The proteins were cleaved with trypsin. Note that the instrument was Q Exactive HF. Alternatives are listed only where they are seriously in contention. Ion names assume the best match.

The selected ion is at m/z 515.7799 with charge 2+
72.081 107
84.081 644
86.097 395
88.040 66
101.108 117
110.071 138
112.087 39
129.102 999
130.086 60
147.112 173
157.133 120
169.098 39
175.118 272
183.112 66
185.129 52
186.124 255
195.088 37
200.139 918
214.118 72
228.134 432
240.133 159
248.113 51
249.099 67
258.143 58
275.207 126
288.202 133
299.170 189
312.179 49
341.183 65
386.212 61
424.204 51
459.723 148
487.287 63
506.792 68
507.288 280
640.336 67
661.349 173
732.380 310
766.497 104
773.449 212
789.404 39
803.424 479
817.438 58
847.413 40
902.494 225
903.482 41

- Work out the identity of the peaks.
  147.112  y1 +K
275.207  y2 +K
487.287  y4 +PD
661.349  y6 +SS
732.380  y7 +A
803.424  y8 +A
228.134  b2 +NL
299.170  b3 +A
129.102  y1-H2O
130.086  y1-NH3
200.139  a2
341.183  internal-PDK
84.081  Imm-K-NH3
86.097  Imm-L/I
88.040  Imm-D
101.108  Imm-K

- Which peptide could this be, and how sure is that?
  NLAASSPDKK
Certainty: very strong, 99%

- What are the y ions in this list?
  y1, y2, y4, y6, y7 and y8.